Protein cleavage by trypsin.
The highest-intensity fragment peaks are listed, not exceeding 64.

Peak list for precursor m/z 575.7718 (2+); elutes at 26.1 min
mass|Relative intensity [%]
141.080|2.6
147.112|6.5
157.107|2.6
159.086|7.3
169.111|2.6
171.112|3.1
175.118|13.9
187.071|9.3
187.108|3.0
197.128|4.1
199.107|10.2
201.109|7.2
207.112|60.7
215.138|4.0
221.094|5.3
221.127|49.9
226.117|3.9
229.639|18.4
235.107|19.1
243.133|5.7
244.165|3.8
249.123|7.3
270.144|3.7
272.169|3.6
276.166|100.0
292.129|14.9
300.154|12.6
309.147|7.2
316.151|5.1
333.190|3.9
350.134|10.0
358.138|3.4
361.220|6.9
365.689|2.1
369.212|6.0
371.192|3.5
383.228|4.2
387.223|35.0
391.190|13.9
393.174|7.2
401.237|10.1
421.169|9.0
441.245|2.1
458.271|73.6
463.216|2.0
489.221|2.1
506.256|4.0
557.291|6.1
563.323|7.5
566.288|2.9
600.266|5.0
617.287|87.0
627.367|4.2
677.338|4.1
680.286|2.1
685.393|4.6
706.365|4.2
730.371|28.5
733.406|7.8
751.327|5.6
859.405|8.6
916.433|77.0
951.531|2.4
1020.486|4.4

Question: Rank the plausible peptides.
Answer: AYGELPEN(deam)TR
Certainty: 0.99

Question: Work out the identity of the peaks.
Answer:
y1-H2O: 157.11
y1: 175.12
int GE: 187.07
a2: 207.11
int EL-CO: 215.14
b2: 235.11
int EL: 243.13
y2: 276.17
b3: 292.13
int GEL: 300.15
y5^2: 309.15
int YGE: 350.13
y6^2: 365.69
y3: 391.19
a4: 393.17
b4: 421.17
int YGEL: 463.22
y5-NH3: 600.27
y5: 617.29
y6: 730.37
y7: 859.41
y8: 916.43

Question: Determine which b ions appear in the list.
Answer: b2, b3 and b4.

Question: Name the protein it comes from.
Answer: Eukaryotic translation initiation factor 4C (MXH1.2, F4K1D3), residues 105 to 114 (other genes whose proteins hold it: 4).

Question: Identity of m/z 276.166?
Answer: m/z 276.166: y2, the last 2 residues (TR), charge 1+.

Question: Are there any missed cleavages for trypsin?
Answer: Missed sites: 0.